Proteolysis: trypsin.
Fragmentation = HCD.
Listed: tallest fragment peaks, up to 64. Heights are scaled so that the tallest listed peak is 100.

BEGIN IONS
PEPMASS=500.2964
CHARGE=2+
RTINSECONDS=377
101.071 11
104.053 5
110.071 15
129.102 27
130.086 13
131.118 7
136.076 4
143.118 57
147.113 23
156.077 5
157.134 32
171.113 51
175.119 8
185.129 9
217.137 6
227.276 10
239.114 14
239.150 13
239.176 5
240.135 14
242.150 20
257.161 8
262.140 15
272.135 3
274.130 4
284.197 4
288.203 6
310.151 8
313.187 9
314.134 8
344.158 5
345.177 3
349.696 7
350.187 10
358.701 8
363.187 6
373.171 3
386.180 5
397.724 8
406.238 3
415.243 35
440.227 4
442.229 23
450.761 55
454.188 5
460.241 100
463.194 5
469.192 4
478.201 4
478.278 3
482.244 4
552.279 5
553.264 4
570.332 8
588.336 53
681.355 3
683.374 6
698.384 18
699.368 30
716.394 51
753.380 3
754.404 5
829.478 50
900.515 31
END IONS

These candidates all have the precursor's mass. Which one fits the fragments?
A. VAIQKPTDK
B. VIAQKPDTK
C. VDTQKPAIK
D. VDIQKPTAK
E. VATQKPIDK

Choice A, VAIQKPTDK. For the b and y ions, the match counts are 13 for A, 9 for B, 3 for C, 3 for D and 8 for E.

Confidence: 99%
Annotation:
mz,ion
101.071,Imm-Q
129.102,y_1-H2O
130.086,y_1-NH3
143.118,a_2
147.113,y_1
157.134,int. AI-CO
171.113,b_2
185.129,int. AI
242.150,int. IQ
257.161,int. QK
262.140,y_2
284.197,b_3
313.187,int. AIQ
314.134,int. PTD
345.177,y_3-H2O
349.696,y_6-H2O^2+
350.187,y_6-NH3^2+
358.701,y_6^2+
363.187,y_3
406.238,y_7-H2O^2+
415.243,y_7^2+
442.229,y_4-H2O
450.761,y_8^2+
460.241,y_4
588.336,y_5
698.384,y_6-H2O
699.368,y_6-NH3
716.394,y_6
829.478,y_7
900.515,y_8